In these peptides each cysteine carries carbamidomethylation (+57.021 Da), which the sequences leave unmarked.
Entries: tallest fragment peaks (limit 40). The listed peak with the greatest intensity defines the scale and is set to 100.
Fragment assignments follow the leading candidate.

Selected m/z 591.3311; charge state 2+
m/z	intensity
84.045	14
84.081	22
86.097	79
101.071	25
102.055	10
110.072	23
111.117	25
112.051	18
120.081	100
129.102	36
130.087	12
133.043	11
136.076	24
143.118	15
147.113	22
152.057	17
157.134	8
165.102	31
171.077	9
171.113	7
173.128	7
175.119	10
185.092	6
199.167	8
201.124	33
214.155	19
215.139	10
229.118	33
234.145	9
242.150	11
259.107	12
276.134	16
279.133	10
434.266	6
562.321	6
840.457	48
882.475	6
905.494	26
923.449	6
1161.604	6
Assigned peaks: 147.113 [y1 +K], 840.457 [y8], 229.118 [b2 +DL], 129.102 [y1-H2O], 130.087 [y1-NH3], 201.124 [a2], 84.081 [immonium K-NH3], 86.097 [immonium L/I], 110.072 [immonium H]
Putative peptide: DLLPSHSTIAK
P(correct): 0.90
Formula: C52H88N14O17
Calculated mass: 1180.6452 Da
Precursor mass error: +2.1 ppm
Source protein: Methylcrotonoyl-CoA carboxylase subunit alpha, mitochondrial (Mccc1, Q99MR8)
Order taken from the database: D1-L2, P4-A10

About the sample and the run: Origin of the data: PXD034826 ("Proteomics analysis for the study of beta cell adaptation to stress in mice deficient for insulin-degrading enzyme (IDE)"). The specimen is from Mus musculus. Experimental condition: strain: NOD; material: pancreatic islets. Protein cleavage by trypsin. The mass spectrometer used for acquisition was timsTOF. Fragments with a clear isotope pattern were recalculated as singly charged ions.